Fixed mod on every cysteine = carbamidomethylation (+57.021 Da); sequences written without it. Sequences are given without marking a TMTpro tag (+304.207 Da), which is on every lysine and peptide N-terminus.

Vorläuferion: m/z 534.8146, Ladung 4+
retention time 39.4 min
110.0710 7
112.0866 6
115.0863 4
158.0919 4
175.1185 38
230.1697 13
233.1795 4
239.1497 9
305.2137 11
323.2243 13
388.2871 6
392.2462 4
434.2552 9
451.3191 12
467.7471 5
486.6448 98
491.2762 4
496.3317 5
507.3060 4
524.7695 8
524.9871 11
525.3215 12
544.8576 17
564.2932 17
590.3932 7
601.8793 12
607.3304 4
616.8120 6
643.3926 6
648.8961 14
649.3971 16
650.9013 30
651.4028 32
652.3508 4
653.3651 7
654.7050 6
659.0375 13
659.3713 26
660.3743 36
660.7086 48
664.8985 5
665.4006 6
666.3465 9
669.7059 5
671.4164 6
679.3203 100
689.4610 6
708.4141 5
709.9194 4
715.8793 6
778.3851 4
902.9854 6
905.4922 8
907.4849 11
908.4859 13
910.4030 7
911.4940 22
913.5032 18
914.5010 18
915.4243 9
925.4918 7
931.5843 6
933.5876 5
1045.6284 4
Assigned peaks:
112.0866  imm R-NH3
158.0919  y1-NH3
175.1185  y1
305.2137  intact tag
392.2462  b1
467.7471  b6++
486.6448  y10+++
496.3317  y6++
524.7695  b7++
524.9871  y11+++
525.3215  y11+++ isotope
544.8576  y7++
564.2932  b3
590.3932  y2-NH3
601.8793  y8++
616.8120  b9++
666.3465  b10++
671.4164  y9-NH3++
679.3203  b4
689.4610  y3-NH3
715.8793  b11++
778.3851  b5
Interpretation: SGDDVRNPSVVVKR
Estimated confidence: 99%
Calculated mass: 2135.2308 Da
Matched intensity: 45%
Cleavages seen: 11 of 13
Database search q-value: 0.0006
Organism: Homo sapiens
Neutral mass: 2135.229 Da
Order taken from the database: G2-D3, V12-K13

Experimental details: Source species: Homo sapiens. Proteolytic enzyme: trypsin. Instrument used: Orbitrap Exploris 480. Fragmentation used: HCD.